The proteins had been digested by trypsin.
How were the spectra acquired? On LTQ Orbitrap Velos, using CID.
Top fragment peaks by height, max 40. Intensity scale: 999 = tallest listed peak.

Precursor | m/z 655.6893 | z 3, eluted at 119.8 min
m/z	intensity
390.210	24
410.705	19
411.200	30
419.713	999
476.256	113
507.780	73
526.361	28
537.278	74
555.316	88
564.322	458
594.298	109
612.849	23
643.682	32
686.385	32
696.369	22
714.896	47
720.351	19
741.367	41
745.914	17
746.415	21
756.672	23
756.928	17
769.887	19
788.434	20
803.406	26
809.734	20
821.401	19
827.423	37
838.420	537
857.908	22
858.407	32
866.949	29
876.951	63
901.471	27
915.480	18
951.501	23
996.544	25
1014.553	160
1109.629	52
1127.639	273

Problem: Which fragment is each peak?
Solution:
y3 390.210
y4 537.278
y5 594.298
y6 741.367
y7 838.420
y7 2+ 419.713
y8 951.501
y8 2+ 476.256
y12 2+ 720.351
y13 2+ 769.887
y15 2+ 876.951
b5 526.361
b8 901.471
b9 1014.553
b10 1127.639
y7-NH3 821.401
y7-H2O 2+ 410.705
y7-NH3 2+ 411.200
b9-H2O 996.544
b10-H2O 1109.629

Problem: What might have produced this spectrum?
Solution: VLTLVDEMLLPFGFTNR - secure, 99%